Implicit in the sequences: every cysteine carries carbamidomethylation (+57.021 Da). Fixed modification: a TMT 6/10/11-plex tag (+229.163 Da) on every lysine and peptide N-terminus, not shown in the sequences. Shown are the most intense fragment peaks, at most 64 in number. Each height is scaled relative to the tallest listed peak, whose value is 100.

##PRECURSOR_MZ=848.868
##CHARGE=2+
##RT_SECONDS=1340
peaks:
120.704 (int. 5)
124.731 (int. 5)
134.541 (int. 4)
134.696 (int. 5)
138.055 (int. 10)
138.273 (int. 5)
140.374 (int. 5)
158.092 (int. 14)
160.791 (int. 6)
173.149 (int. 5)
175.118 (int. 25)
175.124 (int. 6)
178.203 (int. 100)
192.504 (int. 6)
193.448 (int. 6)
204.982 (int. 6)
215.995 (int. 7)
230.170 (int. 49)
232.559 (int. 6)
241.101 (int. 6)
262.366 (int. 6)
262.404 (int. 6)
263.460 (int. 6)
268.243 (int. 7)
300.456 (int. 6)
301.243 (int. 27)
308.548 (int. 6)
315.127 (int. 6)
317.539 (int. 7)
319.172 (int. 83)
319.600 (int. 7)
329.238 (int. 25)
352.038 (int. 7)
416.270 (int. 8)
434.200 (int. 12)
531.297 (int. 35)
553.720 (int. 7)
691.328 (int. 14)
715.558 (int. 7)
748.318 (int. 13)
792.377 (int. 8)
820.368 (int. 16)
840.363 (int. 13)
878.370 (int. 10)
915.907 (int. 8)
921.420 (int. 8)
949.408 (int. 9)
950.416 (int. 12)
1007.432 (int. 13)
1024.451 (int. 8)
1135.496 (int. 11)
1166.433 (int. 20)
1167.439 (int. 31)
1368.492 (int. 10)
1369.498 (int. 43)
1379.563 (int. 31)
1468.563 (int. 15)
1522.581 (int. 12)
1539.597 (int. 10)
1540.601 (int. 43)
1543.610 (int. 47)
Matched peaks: [(175.118, "y1"), (319.172, "y3"), (434.200, "y4"), (748.318, "y7"), (1166.433, "y10"), (1368.492, "y12"), (329.238, "b1"), (416.270, "b2"), (531.297, "b3"), (691.328, "b4"), (820.368, "b5"), (949.408, "b6"), (158.092, "y1-NH3"), (301.243, "a1"), (792.377, "a5"), (921.420, "a6"), (315.127, "int(EGQ)"), (230.170, "intact tag")]
Peptide call: VSDCEEGQEDGSR (0.99)
Mods: only the fixed ones
Formula: C62[13C]4H106N19[15N]O30S
Theoretical neutral mass: 1695.7209 Da
Backbone bonds with an ion: 9 of 12
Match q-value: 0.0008
Protein match: Gene model 561, (NCBI) (Smim26, Q3V460)
Protein positions: 37-49
Organism: Mus musculus
Observed mass: 1695.721 Da
Order taken from the database: G7-E9, G11-S12

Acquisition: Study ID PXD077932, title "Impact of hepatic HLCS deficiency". Organism(s): Mus musculus. Conditions of this sample: run type: fraction series; material: liver; genotype: Hlcs floxed; time: 24 h fasted; tmt mix: eGFP-injected control and iCre-injected Hlcs liver knockout; fraction: 24. Protease for the digest: trypsin. Acquired on Orbitrap Fusion Lumos with HCD.